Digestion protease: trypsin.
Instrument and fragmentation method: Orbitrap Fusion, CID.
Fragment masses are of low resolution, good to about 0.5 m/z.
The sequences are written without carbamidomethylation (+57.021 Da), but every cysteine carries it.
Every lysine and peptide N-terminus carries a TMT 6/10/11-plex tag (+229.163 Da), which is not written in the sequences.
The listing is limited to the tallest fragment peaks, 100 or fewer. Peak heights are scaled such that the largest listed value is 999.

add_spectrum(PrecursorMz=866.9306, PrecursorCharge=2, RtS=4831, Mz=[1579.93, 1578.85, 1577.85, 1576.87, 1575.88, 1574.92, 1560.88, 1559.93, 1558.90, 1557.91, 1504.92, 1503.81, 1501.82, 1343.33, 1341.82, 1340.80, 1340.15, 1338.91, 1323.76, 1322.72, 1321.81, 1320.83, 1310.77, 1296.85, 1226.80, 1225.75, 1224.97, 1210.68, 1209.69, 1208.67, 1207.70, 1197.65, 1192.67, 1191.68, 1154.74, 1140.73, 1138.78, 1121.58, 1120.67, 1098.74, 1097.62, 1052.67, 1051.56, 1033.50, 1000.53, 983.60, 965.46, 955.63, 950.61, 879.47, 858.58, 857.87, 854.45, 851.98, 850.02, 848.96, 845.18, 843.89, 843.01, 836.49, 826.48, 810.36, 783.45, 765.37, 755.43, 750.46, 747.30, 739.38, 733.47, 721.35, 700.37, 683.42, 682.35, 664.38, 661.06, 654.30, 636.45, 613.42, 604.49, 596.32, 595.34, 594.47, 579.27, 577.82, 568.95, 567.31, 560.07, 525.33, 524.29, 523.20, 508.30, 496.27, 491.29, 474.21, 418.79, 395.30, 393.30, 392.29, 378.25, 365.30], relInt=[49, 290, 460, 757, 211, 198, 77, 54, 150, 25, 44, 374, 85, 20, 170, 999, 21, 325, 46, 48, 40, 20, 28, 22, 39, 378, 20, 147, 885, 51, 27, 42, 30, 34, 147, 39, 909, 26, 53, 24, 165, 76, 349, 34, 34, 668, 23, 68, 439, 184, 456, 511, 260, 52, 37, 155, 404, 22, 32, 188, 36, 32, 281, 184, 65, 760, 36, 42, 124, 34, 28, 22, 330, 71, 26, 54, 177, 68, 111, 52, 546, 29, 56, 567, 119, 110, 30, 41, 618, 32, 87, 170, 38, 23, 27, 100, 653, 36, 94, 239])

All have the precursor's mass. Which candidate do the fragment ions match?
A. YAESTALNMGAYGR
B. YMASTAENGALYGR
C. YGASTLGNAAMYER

Option B: YMASTAENGALYGR. Matches among the b and y ions: 12 for A, 24 for B and 5 for C.

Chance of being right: 99%
Peak assignments: 1340.80 -> y13, 1138.78 -> y11, 1209.69 -> y12, 750.46 -> y7, 983.60 -> b7, 393.30 -> b1, 524.29 -> b2, 595.34 -> b3, 857.87 -> parent-H2O(2+), 950.61 -> y9, 1225.75 -> b10, 1051.56 -> y10, 682.35 -> b4, 783.45 -> b5, 854.45 -> b6, 365.30 -> a1, 836.49 -> b6-H2O, 765.37 -> b5-H2O, 879.47 -> y8, 636.45 -> y6, 496.27 -> a2, 1341.82 -> y13 13C, 1097.62 -> b8, 1558.90 -> b13, 1210.68 -> y12 13C, 1154.74 -> b9, 733.47 -> y7-NH3, 567.31 -> a3, 395.30 -> y3, 378.25 -> y3-NH3, 508.30 -> y4, 1501.82 -> b12, 1052.67 -> y10 13C, 664.38 -> b4-H2O, 755.43 -> a5, 579.27 -> y5, 1559.93 -> b13 13C, 1120.67 -> y11-H2O, 596.32 -> b3 13C, 1208.67 -> b10-NH3, 1322.72 -> y13-H2O, 1197.65 -> a10, 525.33 -> b2 13C, 1226.80 -> b10 13C, 491.29 -> y4-NH3, 826.48 -> a6, 1033.50 -> y10-H2O, 1191.68 -> y12-H2O, 1310.77 -> a11, 1207.70 -> b10-H2O, 1098.74 -> b8 13C, 965.46 -> b7-H2O, 683.42 -> b4 13C, 1320.83 -> b11-H2O